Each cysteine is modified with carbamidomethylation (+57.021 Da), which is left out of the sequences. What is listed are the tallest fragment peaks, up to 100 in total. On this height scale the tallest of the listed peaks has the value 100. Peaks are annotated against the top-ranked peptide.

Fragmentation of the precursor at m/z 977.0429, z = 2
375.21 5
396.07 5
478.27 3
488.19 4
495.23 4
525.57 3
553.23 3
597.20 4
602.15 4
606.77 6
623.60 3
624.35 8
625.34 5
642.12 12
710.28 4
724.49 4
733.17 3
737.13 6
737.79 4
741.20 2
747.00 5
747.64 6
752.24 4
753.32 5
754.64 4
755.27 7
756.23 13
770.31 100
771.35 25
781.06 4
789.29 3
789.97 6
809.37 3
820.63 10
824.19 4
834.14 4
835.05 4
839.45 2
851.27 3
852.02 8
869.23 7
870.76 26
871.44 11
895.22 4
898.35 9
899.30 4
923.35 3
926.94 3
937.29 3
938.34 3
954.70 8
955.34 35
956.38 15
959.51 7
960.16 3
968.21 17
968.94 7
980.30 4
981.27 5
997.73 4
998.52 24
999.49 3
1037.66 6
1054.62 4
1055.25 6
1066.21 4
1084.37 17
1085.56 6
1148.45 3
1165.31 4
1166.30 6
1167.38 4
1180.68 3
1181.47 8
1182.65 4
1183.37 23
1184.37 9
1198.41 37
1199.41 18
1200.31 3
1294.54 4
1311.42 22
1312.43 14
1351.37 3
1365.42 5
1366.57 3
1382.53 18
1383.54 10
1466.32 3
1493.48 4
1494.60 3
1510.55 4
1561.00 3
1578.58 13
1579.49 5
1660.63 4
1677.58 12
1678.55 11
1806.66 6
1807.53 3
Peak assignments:
488.19: y4
553.23: b5-H2O
602.15: y5
642.12: b6
737.13: b7-H2O
752.24: y7-H2O
755.27: b7
756.23: y14^2+
770.31: y7
771.35: y7 13C
820.63: y15^2+
851.27: b8-H2O
869.23: b8
870.76: y16^2+
898.35: y8
899.30: y8 13C
937.29: y9-H2O
938.34: y9-NH3
955.34: y9
956.38: y9 13C
980.30: b9-H2O
981.27: b9-NH3
1055.25: b10
1084.37: y10
1085.56: y10 13C
1165.31: b11-H2O
1166.30: b11-NH3
1167.38: b11-NH3 13C
1181.47: y11-NH3
1182.65: y11-NH3 13C
1183.37: b11
1184.37: b11 13C
1198.41: y11
1199.41: y11 13C
1294.54: y12-NH3
1311.42: y12
1312.43: y12 13C
1382.53: y13
1383.54: y13 13C
1510.55: y14
1578.58: b15
1579.49: b15 13C
1660.63: b16-NH3
1677.58: b16
1678.55: b16 13C
1806.66: b17
1807.53: b17 13C
Peptide candidates:
1. VLTEQALNEGKPANIVEK (very strong)
Modified residues: none; Formula: C85H145N23O29; Theoretical neutral mass: 1952.0579 Da; Precursor error: +6.9 ppm; Share of listed intensity explained: 68%; Cleavages seen: 15 of 17; From protein: Elongation factor Ts (tsf, A0A2T5IK99); Location: 208-225; Taxon: Trichococcus patagoniensis

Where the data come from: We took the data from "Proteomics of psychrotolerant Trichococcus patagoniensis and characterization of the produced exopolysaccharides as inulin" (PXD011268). The origin of the sample is Trichococcus patagoniensis. Sample conditions: strain: DSM 18806T; material: cells; treatment: growth at 30 °C; extract: French press lysate, in-gel tryptic digest; fraction: gel slice c. The proteins underwent trypsin digestion. These are CID spectra acquired on LTQ Orbitrap. Fragment masses are of low resolution, good to about 0.5 m/z.